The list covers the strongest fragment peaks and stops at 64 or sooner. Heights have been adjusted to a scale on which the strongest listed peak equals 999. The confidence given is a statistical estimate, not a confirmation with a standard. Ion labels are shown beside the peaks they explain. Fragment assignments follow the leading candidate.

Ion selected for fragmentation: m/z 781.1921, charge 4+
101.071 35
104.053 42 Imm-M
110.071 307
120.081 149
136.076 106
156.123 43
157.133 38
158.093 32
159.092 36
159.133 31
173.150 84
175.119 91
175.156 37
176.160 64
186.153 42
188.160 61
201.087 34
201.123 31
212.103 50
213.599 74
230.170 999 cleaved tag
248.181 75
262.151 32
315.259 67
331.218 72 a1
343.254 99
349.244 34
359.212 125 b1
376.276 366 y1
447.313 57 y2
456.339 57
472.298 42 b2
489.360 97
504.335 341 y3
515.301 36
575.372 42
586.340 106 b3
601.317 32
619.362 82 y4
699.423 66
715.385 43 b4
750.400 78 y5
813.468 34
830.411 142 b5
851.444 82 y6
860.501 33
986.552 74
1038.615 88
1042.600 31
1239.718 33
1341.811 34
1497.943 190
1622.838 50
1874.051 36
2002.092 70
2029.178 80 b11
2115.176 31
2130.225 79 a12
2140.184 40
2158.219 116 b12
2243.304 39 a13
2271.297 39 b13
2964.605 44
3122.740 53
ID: (tmt)-ELNEDK(tmt)LEK(tmt)LEELTMDGAK(tmt) (99%)
Modified residues: a TMT 6/10/11-plex tag on the N-terminus, a TMT 6/10/11-plex tag on K6, a TMT 6/10/11-plex tag on K9 and a TMT 6/10/11-plex tag on K19
Explained intensity: 51%
Cleavages seen: 13 of 18
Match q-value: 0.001
From protein: Nucleolar protein 56 (NOP56, O00567)
Taxon: Homo sapiens

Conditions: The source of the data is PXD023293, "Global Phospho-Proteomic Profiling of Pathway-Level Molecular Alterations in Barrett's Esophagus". Derived from Homo sapiens. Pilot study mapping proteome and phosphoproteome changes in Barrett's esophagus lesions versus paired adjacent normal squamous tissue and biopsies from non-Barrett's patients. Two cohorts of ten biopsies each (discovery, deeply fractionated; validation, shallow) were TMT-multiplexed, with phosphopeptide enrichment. The sample: material: esophageal biopsy; multiplexed: Barrett's esophagus, paired adjacent normal and non-Barrett's control biopsies. Digestion protease: trypsin. These spectra were measured on Q Exactive HF-X. Fragments with a clear isotope pattern were recalculated as singly charged ions.